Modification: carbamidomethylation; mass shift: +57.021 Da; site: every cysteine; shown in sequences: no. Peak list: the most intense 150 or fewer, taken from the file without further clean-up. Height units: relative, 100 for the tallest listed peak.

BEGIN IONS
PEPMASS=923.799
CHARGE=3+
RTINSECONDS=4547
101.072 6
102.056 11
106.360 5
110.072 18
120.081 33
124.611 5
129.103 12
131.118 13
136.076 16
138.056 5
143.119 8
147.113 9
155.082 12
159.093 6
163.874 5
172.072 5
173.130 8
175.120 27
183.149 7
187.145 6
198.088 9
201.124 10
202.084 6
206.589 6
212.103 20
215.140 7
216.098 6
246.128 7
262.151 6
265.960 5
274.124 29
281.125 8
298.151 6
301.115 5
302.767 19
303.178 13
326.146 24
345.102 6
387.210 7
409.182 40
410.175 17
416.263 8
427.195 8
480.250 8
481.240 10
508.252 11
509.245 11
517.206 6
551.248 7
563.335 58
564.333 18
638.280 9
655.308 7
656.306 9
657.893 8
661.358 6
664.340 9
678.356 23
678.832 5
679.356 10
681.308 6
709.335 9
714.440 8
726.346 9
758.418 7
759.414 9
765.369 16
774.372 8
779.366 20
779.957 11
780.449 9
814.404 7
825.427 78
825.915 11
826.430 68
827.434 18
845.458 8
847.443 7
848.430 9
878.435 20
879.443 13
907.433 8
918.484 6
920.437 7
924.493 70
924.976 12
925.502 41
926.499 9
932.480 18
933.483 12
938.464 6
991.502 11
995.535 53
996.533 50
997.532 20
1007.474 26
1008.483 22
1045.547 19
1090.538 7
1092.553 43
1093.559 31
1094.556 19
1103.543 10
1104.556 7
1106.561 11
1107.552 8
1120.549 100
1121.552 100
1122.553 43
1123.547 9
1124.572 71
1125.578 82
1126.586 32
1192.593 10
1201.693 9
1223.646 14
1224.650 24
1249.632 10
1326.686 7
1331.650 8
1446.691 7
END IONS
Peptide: LCIFDRDSLPGGNTVEAVFDFIQR
Estimated confidence: 99%
Mods: only the fixed ones
Cleavages seen: 15 of 23
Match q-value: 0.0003
Residues whose order the peaks leave open: L1-C2, F4-D7, P10-G12, N13-T14, A17-V18
Annotated peaks: 101.072 is imm Q; 102.056 is imm E; 120.081 is imm F; 175.120 is y1; 212.103 is int PGG; 246.128 is a2; 274.124 is b2; 303.178 is y2; 326.146 is int PGGN; 387.210 is b3; 410.175 is int FDF; 416.263 is y3; 427.195 is int PGGNT; 509.245 is int VFDF; 563.335 is y4; 564.333 is y4 iso1; 678.356 is y5; 679.356 is y5 iso1; 765.369 is b14-NH3²⁺; 814.404 is b15-H2O²⁺; 825.427 is y6; 826.430 is y6 iso1; 827.434 is y6 iso2; 920.437 is b7; 995.535 is y8; 996.533 is y8 iso1; 997.532 is y8 iso2; 1007.474 is b8; 1008.483 is b8 iso1; 1092.553 is a9; 1093.559 is a9 iso1; 1094.556 is a9 iso2; 1106.561 is y9-H2O; 1120.549 is b9; 1121.552 is b9 iso1; 1122.553 is b9 iso2; 1123.547 is b9 iso3; 1124.572 is y9; 1125.578 is y9 iso1; 1126.586 is y9 iso2; 1223.646 is y10; 1331.650 is b12

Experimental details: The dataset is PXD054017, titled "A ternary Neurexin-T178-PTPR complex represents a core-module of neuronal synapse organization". The study covers Mus musculus and Rattus norvegicus. Enzyme used for proteolysis: trypsin. For these spectra the fragmentation method was HCD.